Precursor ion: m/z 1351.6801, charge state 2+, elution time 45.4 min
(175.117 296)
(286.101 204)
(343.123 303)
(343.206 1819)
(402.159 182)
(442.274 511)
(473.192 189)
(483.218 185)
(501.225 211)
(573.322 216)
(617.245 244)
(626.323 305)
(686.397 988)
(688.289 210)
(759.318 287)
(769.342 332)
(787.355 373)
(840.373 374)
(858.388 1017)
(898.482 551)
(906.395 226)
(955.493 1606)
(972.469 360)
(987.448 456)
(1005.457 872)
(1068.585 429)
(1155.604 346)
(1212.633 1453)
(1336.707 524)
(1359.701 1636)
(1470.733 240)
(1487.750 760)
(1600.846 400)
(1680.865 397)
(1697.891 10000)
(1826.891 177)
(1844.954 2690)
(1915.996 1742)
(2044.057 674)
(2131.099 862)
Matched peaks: {"y1": 175.117, "y3": 343.206, "y4": 442.274, "y5": 573.322, "y6": 686.397, "y8": 898.482, "y9": 955.493, "y10": 1068.585, "y11": 1155.604, "y12": 1212.633, "y13": 1359.701, "y14": 1487.750, "y15": 1600.846, "y16": 1697.891, "y17": 1844.954, "y18": 1915.996, "y19": 2044.057, "y20": 2131.099, "b6": 501.225, "b9": 787.355, "b10": 858.388, "b11": 1005.457, "y14-17": 1470.733, "y16-17": 1680.865, "b6-18": 483.218, "b9-18": 769.342, "b10-18": 840.373, "b11-18": 987.448, "int(DASQ)": 402.159}
Peptide: VAASGDASQAFPLQFGSLGPDLMVPAR, probability 0.99
Modifications: none; Formula: C120H188N32O37S; Bond coverage: 19 of 26; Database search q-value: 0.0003; Measured neutral mass: 2701.346 Da; Residues the ladder does not order: V1-D6, P20-D21, P25-A26

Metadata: The sample was sourced from Arabidopsis thaliana. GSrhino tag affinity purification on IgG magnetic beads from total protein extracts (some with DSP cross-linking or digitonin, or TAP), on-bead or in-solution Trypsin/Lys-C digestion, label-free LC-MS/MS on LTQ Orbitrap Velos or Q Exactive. Peptides were produced with trypsin as the protease.